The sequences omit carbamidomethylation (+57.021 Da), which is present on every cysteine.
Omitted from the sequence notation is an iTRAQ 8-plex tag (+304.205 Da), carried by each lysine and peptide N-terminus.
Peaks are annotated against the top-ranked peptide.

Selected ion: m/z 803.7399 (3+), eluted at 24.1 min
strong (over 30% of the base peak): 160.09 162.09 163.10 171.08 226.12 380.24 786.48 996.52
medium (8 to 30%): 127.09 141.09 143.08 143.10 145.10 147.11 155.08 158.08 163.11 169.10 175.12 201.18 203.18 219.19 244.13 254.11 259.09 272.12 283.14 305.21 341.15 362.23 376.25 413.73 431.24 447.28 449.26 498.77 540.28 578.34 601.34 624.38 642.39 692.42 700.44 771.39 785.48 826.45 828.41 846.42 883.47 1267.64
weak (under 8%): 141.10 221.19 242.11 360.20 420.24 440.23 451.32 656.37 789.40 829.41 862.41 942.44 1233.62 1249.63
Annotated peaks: y1 at 175.12, internal PGA at 226.12, internal SPG at 242.11, internal P(+15.99)GT-H2O at 254.11, internal P(+15.99)GT at 272.12, internal GPQ at 283.14, tag ion at 305.21, internal PGAD at 341.15, y3 at 360.20, b1 at 362.23, y8++ at 413.73, y4 at 431.24, b2 at 449.26, y10++ at 498.77, y11-H2O++ at 540.28, y6 at 601.34, b5-H2O at 656.37, b6-H2O at 771.39, b6 at 789.40, y8 at 826.45, b7-H2O at 828.41, b7 at 846.42, y9 at 883.47, y10 at 996.52, y13-H2O at 1249.63, y13 at 1267.64
Top hit: GSPGADGPAGAP(+15.99)GTP(+15.99)GPQGIAGQR, probability 0.70
Observed mass: 2408.198 Da

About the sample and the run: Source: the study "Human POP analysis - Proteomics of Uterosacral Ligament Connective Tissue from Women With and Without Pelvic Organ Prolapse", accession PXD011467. Organism of origin: Homo sapiens. Sample details: material: uterosacral ligament connective tissue. Digestion was done with trypsin. Instrument for these spectra: Q Exactive.